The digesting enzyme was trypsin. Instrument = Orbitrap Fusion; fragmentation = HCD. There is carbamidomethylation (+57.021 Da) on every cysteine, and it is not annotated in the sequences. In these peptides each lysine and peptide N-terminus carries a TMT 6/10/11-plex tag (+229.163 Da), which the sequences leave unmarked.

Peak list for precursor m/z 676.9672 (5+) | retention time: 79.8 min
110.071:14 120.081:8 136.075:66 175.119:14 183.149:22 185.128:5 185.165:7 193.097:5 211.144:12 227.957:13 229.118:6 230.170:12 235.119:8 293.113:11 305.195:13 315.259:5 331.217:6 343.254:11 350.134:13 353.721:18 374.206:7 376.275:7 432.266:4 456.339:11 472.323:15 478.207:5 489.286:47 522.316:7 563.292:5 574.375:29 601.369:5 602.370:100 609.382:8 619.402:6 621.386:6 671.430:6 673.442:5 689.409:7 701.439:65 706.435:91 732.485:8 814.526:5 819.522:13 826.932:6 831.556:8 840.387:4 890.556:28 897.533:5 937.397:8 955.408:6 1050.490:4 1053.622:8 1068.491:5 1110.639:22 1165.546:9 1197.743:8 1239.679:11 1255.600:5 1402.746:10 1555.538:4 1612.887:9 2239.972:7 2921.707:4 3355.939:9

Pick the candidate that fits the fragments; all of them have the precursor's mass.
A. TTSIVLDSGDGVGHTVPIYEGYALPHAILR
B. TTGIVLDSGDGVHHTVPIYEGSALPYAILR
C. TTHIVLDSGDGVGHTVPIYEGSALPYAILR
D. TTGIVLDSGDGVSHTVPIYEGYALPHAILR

D
Number of matched b and y ions: 15 for A, 8 for B, 4 for C and 19 for D.

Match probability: 0.99
Fragment assignments: y(1) 175.119, y(4) 472.323, y(5) 609.382, y(5)++ 305.195, y(6) 706.435, y(6)++ 353.721, y(7) 819.522, y(8) 890.556, y(9) 1053.622, y(10) 1110.639, y(11) 1239.679, y(12) 1402.746, y(14) 1612.887, b(1) 331.217, b(2) 432.266, b(3) 489.286, b(4) 602.370, b(5) 701.439, b(6) 814.526, y(6)-NH3 689.409, a(4) 574.375, a(5) 673.442, PI-CO internal 183.149, AL internal 185.128, PI internal 211.144, LD internal 229.118, PH internal 235.119, YE internal 293.113, YEG internal 350.134, PIY internal 374.206, imm(H) 110.071, imm(Y) 136.075, intact tag 230.170